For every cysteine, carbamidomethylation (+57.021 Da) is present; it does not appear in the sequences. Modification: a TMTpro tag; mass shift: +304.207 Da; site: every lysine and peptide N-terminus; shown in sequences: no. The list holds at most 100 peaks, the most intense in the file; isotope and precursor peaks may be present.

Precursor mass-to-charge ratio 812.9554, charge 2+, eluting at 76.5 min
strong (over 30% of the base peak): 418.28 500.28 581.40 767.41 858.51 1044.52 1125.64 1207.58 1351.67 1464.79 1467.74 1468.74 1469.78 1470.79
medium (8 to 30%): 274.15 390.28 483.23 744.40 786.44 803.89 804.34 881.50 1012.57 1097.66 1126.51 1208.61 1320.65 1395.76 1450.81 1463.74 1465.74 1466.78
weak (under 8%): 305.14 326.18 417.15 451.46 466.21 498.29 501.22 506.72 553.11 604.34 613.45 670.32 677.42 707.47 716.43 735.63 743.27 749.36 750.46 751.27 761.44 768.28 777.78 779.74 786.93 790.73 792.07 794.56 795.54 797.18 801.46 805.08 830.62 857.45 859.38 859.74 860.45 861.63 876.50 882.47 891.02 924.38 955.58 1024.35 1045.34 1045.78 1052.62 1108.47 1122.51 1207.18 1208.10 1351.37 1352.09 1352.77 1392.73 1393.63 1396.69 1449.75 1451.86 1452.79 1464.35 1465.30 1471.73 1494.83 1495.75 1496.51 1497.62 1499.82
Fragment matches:
mz,ion
274.15,y2
500.28,y4
613.45,y5
670.32,y6
767.41,y7
881.50,y8
1044.52,y9
1207.58,y10
418.28,b1
581.40,b2
744.40,b3
858.51,b4
955.58,b5
1012.57,b6
1125.64,b7
1351.67,b9
1450.81,b10
483.23,y4-17
749.36,y7-18
750.46,y7-17
390.28,a1
716.43,a3
1097.66,a7
803.89,precursor-18^2
501.22,y4 13C
768.28,y7 13C
859.38,b4 13C
882.47,y8 13C
1045.34,y9 13C
1126.51,b7 13C
1451.86,b10 13C
Best hit: LYYNPGLPEVR (99%)
PTMs: only the fixed ones
Calculated monoisotopic mass: 1623.8945 Da
Precursor error: +1.1 ppm
Bonds covered: 9 of 10

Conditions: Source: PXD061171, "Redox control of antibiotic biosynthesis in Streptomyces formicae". Derived from Streptomyces formicae. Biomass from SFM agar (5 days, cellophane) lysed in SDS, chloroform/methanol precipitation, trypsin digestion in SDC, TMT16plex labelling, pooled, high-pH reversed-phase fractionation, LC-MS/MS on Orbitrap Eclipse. Sample conditions: material: whole-cell biomass; medium: SFM agar; time: 5 days growth. Protein cleavage by trypsin. The instrument in this experiment was Orbitrap Eclipse; ions were fragmented by CID. Low-resolution MS/MS; allow 0.5 m/z on fragment masses.